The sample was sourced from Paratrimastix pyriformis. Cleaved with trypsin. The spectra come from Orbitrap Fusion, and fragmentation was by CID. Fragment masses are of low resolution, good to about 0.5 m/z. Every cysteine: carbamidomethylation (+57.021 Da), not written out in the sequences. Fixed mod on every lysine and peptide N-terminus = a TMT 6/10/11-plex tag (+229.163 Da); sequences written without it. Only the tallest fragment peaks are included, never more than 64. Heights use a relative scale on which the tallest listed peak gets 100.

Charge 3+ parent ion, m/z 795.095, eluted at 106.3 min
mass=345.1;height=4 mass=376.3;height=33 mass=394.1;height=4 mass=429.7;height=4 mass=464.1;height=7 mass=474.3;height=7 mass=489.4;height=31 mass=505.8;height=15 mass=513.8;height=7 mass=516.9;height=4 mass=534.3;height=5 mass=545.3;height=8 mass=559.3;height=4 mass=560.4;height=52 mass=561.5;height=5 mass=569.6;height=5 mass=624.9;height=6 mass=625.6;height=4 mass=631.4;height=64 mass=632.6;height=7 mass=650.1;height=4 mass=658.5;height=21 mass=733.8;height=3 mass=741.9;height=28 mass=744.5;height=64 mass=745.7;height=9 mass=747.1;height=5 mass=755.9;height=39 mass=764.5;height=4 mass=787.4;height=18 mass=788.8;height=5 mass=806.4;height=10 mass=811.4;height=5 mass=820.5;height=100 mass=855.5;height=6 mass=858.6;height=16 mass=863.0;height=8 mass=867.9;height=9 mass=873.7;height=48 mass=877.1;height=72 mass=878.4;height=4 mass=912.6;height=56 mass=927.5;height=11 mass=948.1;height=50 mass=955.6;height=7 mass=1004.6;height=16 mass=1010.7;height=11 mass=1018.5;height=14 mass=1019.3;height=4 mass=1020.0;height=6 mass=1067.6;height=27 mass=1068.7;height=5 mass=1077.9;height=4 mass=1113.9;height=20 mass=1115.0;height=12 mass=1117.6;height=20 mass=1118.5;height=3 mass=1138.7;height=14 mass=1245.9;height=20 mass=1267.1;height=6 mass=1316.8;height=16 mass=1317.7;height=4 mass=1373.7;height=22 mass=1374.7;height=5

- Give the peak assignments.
  820.5 b13++
877.1 b14++
744.5 y5
631.4 y4
912.6 b15++
560.4 y3
948.1 b16++
873.7 y6
755.9 b12++
376.3 y1
489.4 y2
1067.6 y8
1373.7 b11
658.5 b4
1117.6 b8
787.4 b5
858.6 b6
1004.6 b17++
1316.8 b10
505.8 y7++
1018.5 b7
1138.7 y9
1010.7 y7
745.7 y5 isotope
545.3 b3
474.3 b2
955.6 y16++
632.6 y4 isotope
1020.0 y17++
1374.7 b11 isotope
1068.7 y8 isotope
747.1 b12-H2O++
561.5 y3 isotope
1019.3 b7 isotope
345.1 b1
1317.7 b10 isotope
650.1 b10-H2O++
1118.5 b8 isotope

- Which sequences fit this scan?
  DEALEACVQAGHELAAIK (firm)

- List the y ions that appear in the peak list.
  y1, y2, y3, y4, y5, y6, y7, y8, y9, y16 and y17.

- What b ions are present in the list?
  b1, b2, b3, b4, b5, b6, b7, b8, b10, b11, b12, b13, b14, b15, b16 and b17.

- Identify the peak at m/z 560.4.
  Peak at m/z 560.4, assigned y3: the last 3 residues (AIK), charge 1+.